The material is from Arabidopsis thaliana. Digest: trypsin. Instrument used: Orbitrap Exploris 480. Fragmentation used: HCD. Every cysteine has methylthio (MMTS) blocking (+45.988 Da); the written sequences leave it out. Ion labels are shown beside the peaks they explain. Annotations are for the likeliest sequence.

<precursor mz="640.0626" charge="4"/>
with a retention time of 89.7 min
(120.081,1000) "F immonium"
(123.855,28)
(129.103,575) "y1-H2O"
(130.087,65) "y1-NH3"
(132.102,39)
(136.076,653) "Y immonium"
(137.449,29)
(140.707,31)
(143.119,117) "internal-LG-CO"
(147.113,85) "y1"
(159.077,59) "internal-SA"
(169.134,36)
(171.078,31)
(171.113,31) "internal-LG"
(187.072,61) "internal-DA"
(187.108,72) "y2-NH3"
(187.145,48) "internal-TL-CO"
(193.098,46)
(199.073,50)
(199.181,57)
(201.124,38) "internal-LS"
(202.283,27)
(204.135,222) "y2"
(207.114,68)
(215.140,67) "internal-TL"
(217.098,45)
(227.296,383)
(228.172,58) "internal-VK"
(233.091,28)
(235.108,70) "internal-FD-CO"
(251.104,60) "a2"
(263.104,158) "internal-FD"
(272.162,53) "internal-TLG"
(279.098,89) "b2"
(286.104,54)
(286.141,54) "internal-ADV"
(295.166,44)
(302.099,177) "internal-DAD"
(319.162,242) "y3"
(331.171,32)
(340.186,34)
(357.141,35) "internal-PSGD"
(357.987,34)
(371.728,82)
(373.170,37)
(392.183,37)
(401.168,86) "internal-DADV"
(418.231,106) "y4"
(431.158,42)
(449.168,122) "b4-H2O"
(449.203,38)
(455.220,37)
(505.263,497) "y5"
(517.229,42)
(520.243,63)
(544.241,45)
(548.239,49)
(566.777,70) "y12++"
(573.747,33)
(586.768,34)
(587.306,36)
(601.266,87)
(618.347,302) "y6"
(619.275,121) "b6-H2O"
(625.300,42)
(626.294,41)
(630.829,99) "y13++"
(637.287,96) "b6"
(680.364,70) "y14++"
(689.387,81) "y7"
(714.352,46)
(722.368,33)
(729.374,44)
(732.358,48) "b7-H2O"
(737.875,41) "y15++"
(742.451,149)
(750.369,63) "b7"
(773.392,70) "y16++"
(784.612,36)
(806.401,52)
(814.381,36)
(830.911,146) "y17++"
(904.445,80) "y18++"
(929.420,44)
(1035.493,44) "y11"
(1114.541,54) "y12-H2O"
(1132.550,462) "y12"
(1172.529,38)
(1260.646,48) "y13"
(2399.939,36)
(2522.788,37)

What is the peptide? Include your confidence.
YDSTLGIFDADVKPSGDSALSVDGK, probability 0.99

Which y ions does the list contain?
y1, y2, y3, y4, y5, y6, y7, y11, y12, y13, y14, y15, y16, y17 and y18.

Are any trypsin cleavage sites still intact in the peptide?
No missed sites.

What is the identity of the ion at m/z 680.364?
The ion observed at m/z 680.364 is y14++. It represents the last 14 residues (VKPSGDSALSVDGK), charge 2+.